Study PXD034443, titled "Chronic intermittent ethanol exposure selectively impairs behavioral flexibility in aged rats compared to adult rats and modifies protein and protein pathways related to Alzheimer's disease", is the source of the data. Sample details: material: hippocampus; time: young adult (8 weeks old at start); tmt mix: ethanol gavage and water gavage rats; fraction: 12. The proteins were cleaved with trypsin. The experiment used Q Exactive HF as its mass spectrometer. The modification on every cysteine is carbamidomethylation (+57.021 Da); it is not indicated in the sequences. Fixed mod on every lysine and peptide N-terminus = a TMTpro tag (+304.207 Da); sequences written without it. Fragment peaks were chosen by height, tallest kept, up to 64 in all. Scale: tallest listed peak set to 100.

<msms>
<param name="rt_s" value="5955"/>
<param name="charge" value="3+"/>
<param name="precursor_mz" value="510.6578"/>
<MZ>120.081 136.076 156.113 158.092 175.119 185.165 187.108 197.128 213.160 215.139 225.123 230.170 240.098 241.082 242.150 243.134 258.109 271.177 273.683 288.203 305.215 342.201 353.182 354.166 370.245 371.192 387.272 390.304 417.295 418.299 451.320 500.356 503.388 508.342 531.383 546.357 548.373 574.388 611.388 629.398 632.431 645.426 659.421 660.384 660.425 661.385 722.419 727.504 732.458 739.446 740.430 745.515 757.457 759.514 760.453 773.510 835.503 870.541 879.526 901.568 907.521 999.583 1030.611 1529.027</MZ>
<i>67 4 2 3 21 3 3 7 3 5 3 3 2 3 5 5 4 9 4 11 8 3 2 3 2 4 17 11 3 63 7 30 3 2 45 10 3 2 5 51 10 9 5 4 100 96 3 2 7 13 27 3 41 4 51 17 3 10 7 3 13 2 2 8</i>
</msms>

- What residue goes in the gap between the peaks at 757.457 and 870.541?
  Here the gap is 113.084, a match for leucine or isoleucine (L/I) with its residue mass of 113.084.

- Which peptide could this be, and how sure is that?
  LLELQELVLR (almost certain, 99%)

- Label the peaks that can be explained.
  158.092: y1-NH3 | 175.119: y1 | 185.165: int LV-CO | 213.160: int LV | 215.139: int LE-CO | 225.123: int LE-H2O | 240.098: int QE-H2O | 242.150: int LQ | 243.134: int LE | 258.109: int QE | 271.177: y2-NH3 | 288.203: y2 | 305.215: whole tag | 342.201: int ELV | 353.182: int ELQ-H2O | 370.245: y3-NH3 | 371.192: int ELQ | 387.272: y3 | 390.304: a1 | 418.299: b1 | 500.356: y4 | 503.388: a2 | 531.383: b2 | 611.388: y5-H2O | 629.398: y5 | 632.431: a3 | 660.425: b3 | 739.446: y6-H2O | 740.430: y6-NH3 | 745.515: a4 | 757.457: y6 | 773.510: b4 | 870.541: y7 | 901.568: b5 | 999.583: y8 | 1030.611: b6

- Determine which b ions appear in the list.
  b1, b2, b3, b4, b5 and b6.

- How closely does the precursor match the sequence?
  The error is +0.2 ppm relative to the theoretical m/z of 510.6577.

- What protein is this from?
  Golgin subfamily A member 2 (Golga2, Q62839), residues 878 to 887.

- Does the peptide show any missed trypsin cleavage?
  No missed cleavages.